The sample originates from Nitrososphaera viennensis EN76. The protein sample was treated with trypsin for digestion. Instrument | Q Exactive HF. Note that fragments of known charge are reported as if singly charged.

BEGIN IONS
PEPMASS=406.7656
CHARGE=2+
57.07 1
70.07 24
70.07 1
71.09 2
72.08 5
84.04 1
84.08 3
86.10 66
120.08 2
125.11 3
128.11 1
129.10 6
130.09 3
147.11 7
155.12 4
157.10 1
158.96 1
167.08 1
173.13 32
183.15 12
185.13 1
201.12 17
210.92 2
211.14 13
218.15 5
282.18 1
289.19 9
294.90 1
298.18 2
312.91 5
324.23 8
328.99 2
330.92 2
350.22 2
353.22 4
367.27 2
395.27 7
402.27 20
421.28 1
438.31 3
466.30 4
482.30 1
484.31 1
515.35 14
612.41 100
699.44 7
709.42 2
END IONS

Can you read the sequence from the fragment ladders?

Precursor m/z 406.7656 at 2+ works out to 811.517 Da neutral mass.

y series, C-terminal residue first, counted from water plus a proton (19.018):
y1 147.11: +128.09 = K
y2 218.15: +71.04 = A
y3 289.19: +71.04 = A
y4 402.27: +113.08 = L/I
y5 515.35: +113.08 = L/I
y6 612.41: +97.06 = P
y7 699.44: +87.03 = S
Gap between the last y ion and the whole peptide (MH+): 113.08 = L/I

b ions read from the N-terminal end; the starting point is a proton (1.007):
b2 201.12: +200.11 = a gap (could be L/I + S, or T + V, in either order)
b3 298.18: +97.06 = P

Peptide: LSPLLAAK | calculated mass: 811.517 Da. These steps cannot tell L from I.

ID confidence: very high, 99%
Peak labels: 147.11 y1+; 218.15 y2+; 289.19 y3+; 402.27 y4+; 515.35 y5+; 612.41 y6+; 699.44 y7+; 350.22 y7++; 201.12 b2+; 298.18 b3+; 129.10 y1-H2O+; 130.09 y1-NH3+; 173.13 a2+; 183.15 int(PL-CO); 185.13 int(LA); 211.14 int(PL); 324.23 int(PLL); 395.27 int(PLLA); 466.30 int(PLLAA); 70.07 imm(P); 84.08 imm(K-NH3); 86.10 imm(L/I)